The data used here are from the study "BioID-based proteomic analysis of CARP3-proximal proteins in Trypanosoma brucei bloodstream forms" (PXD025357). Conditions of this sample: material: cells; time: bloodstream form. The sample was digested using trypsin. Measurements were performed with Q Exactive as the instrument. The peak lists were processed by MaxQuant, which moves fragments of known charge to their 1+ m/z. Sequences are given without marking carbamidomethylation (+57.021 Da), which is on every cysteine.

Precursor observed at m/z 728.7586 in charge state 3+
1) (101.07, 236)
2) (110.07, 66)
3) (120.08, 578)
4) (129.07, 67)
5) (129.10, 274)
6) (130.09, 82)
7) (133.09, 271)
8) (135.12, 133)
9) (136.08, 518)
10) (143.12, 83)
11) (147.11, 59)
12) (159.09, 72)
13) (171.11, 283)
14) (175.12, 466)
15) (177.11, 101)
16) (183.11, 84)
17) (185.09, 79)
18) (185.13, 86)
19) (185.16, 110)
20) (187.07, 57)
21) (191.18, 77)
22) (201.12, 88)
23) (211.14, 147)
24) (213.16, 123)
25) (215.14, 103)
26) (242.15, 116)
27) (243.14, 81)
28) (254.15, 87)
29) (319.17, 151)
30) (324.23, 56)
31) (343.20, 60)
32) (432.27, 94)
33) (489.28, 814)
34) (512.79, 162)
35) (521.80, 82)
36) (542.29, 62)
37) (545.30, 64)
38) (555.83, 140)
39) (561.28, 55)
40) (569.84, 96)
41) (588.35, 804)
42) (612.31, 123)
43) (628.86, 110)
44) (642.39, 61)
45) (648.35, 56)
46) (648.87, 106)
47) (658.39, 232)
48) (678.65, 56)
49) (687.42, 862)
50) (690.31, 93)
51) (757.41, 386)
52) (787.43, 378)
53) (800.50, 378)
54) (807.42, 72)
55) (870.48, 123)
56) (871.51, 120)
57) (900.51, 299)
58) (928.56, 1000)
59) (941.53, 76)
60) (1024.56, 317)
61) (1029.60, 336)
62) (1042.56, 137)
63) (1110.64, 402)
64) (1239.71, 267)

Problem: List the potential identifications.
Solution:
1. KADTIIDIATLTGAIVVGLGSR [confident]

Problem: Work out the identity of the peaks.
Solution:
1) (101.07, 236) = internal-GA-CO
2) (110.07, 66) = unknown
3) (120.08, 578) = unknown
4) (129.07, 67) = internal-GA
5) (129.10, 274) = unknown
6) (130.09, 82) = unknown
7) (133.09, 271) = unknown
8) (135.12, 133) = unknown
9) (136.08, 518) = unknown
10) (143.12, 83) = internal-GL-CO
11) (147.11, 59) = unknown
12) (159.09, 72) = unknown
13) (171.11, 283) = internal-GL
14) (175.12, 466) = y(1)
15) (177.11, 101) = unknown
16) (183.11, 84) = b(2)-NH3
17) (185.09, 79) = unknown
18) (185.13, 86) = internal-IA
19) (185.16, 110) = internal-IV-CO
20) (187.07, 57) = internal-AD
21) (191.18, 77) = unknown
22) (201.12, 88) = unknown
23) (211.14, 147) = unknown
24) (213.16, 123) = internal-IV
25) (215.14, 103) = internal-TI
26) (242.15, 116) = internal-GAI
27) (243.14, 81) = unknown
28) (254.15, 87) = unknown
29) (319.17, 151) = y(3)
30) (324.23, 56) = unknown
31) (343.20, 60) = internal-LTGA
32) (432.27, 94) = unknown
33) (489.28, 814) = y(5)
34) (512.79, 162) = b(10)-H2O 2+
35) (521.80, 82) = b(10) 2+
36) (542.29, 62) = unknown
37) (545.30, 64) = unknown
38) (555.83, 140) = unknown
39) (561.28, 55) = unknown
40) (569.84, 96) = unknown
41) (588.35, 804) = y(6)
42) (612.31, 123) = unknown
43) (628.86, 110) = b(12) 2+
44) (642.39, 61) = b(6)
45) (648.35, 56) = b(13)-H2O 2+
46) (648.87, 106) = unknown
47) (658.39, 232) = unknown
48) (678.65, 56) = unknown
49) (687.42, 862) = y(7)
50) (690.31, 93) = unknown
51) (757.41, 386) = b(7)
52) (787.43, 378) = unknown
53) (800.50, 378) = y(8)
54) (807.42, 72) = unknown
55) (870.48, 123) = b(8)
56) (871.51, 120) = unknown
57) (900.51, 299) = unknown
58) (928.56, 1000) = y(10)
59) (941.53, 76) = b(9)
60) (1024.56, 317) = b(10)-H2O
61) (1029.60, 336) = y(11)
62) (1042.56, 137) = b(10)
63) (1110.64, 402) = unknown
64) (1239.71, 267) = unknown

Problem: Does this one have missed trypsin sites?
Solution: The missed-cleavage count is 1, with no cut after K1.

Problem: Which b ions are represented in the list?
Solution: b6, b7, b8, b9, b10 and b12.

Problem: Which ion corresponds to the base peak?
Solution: m/z 928.56 represents y(10), namely the last 10 residues (GAIVVGLGSR), charge 1+.

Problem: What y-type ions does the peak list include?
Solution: y1, y3, y5, y6, y7, y8, y10 and y11.